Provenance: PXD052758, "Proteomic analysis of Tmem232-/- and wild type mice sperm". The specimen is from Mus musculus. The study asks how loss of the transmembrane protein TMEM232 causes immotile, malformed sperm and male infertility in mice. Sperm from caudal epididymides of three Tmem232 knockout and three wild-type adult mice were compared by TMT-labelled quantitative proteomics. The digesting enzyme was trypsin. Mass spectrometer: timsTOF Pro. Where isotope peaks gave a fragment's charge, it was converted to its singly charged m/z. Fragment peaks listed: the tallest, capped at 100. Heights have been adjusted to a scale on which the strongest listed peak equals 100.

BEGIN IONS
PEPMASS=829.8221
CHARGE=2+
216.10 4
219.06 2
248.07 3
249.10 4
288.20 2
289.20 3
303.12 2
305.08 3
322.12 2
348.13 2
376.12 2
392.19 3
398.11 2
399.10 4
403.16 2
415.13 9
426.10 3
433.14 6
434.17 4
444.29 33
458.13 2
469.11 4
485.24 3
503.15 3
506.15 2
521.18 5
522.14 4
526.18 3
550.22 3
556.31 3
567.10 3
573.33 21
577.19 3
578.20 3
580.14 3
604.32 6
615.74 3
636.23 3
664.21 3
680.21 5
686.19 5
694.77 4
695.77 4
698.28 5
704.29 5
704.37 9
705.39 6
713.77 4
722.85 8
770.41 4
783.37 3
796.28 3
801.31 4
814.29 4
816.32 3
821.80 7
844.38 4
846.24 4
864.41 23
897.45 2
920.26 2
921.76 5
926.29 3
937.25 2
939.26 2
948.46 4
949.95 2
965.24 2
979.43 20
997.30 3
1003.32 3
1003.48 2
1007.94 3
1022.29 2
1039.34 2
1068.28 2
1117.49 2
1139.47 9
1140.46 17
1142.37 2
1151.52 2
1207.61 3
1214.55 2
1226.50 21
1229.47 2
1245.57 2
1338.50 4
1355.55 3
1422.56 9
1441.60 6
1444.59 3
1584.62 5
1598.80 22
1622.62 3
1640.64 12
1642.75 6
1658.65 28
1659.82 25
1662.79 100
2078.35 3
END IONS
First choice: GC(+57.02)SQSC(+57.02)DC(+57.02)MEGVIR
Conf.: very high
Matched intensity: 25%
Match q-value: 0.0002
Observed mass: 1657.630 Da
Order not fixed by the main ion series: S3-Q4, G11-R14
Fragment assignments: 444.29 (y4) | 864.41 (y7) | 573.33 (y5) | 1226.50 (y10) | 979.43 (y8) | 1139.47 (y9) | 704.37 (y6) | 1441.60 (y12) | 680.21 (b6) | 801.31 (y13(2+)) | 503.15 (b5-NH3) | 556.31 (y5-NH3) | 937.25 (b8-H2O) | 1068.28 (b9-H2O)